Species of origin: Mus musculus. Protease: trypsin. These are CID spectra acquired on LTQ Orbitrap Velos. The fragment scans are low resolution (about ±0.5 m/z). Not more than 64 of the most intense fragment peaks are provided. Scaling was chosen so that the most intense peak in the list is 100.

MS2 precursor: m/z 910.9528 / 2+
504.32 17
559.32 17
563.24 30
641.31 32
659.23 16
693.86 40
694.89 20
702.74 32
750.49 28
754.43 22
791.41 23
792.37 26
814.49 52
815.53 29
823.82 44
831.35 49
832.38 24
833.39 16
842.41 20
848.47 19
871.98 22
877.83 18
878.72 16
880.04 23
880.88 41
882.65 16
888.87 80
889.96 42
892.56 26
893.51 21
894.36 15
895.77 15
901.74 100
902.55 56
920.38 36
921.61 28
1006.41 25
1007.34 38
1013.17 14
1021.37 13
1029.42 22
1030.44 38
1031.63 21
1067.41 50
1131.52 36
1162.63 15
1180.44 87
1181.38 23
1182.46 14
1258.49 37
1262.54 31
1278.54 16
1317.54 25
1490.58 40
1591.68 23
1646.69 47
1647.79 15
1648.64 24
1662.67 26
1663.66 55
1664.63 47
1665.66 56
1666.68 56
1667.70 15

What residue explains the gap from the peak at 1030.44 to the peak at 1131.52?
Measured gap 101.08 versus residue mass 101.05: a match to threonine (T).

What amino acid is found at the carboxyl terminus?
Arginine [R].

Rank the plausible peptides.
[TMT6plex]-TC[Nethylmaleimide]MTEFLHSLER
ID confidence: 0.99

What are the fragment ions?
p-H2O^2 901.74
b7 1180.44
b6 1067.41
b11 1646.69
b11^2 823.82
y11 1490.58
y8 1030.44
b5 920.38
y9 1131.52
b9^2 702.74
y5 641.31
y10 1262.54
b8 1317.54
b7 iso1 1181.38
b4 791.41
y6 754.43
y8 iso1 1031.63
y4 504.32
b2 559.32
b8^2 659.23
b11 iso1 1647.79

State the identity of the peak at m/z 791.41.
Peak m/z 791.41 -> b4: the first 4 residues (TCMT), charge 1+.

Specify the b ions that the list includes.
b2, b4, b5, b6, b7, b8, b9 and b11.

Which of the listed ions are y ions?
y4, y5, y6, y8, y9, y10 and y11.